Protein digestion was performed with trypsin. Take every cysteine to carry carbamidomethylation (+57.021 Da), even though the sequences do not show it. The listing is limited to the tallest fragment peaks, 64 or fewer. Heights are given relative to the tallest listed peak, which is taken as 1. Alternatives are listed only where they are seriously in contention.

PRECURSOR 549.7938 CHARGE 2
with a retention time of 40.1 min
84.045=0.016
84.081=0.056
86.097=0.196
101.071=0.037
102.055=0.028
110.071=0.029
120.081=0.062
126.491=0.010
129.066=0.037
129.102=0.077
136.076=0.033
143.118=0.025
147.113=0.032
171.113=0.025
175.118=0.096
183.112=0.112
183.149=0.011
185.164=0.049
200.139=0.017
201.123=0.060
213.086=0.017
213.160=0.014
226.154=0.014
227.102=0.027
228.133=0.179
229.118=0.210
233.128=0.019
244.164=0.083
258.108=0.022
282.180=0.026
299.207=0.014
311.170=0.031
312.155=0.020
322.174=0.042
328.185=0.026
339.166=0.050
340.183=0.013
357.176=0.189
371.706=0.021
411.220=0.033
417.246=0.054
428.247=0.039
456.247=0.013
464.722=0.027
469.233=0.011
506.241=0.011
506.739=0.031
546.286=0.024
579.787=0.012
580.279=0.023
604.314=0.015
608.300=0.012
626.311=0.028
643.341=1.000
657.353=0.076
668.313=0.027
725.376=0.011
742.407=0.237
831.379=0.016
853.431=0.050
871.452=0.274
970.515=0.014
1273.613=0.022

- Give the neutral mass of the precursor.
  1097.573 Da [(m/z − 1.00728) × 2].

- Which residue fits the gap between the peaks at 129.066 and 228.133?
  A residue mass of 99.068, that of valine (V), matches the observed gap of 99.067.

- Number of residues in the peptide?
  Number of residues: 10.

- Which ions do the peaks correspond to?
  * 175.118 = y1 +R
* 417.246 = y3 +LE
* 546.286 = y4 +E
* 643.341 = y5 +P
* 322.174 = y5(2+)
* 742.407 = y6 +V
* 371.706 = y6(2+)
* 871.452 = y7 +E
* 970.515 = y8 +V
* 129.066 = b2 +GA
* 228.133 = b3 +V
* 357.176 = b4 +E
* 456.247 = b5 +V
* 626.311 = y5-NH3
* 725.376 = y6-NH3
* 853.431 = y7-H2O
* 339.166 = b4-H2O
* 101.071 = a2
* 200.139 = a3
* 428.247 = a5
* 143.118 = int AV-CO
* 171.113 = int AV
* 201.123 = int VE-CO
* 227.102 = int PE
* 229.118 = int VE
* 328.185 = int VEV
* 84.045 = immonium E-H2O
* 86.097 = immonium L/I
* 102.055 = immonium E

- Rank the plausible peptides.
  GAVEVPELER
Probability: 0.99

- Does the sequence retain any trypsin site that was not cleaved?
  Zero missed sites.

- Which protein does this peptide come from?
  NAD-dependent epimerase/dehydratase domain-containing protein (SMACR_06464, A0A8S8ZQG6), residues 268 to 277.

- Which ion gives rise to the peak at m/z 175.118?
  Assignment for m/z 175.118: y1, i.e. the last residue (R), charge 1+.

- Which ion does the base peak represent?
  mz=643.341; ion=y5; description=the last 5 residues (PELER), charge 1+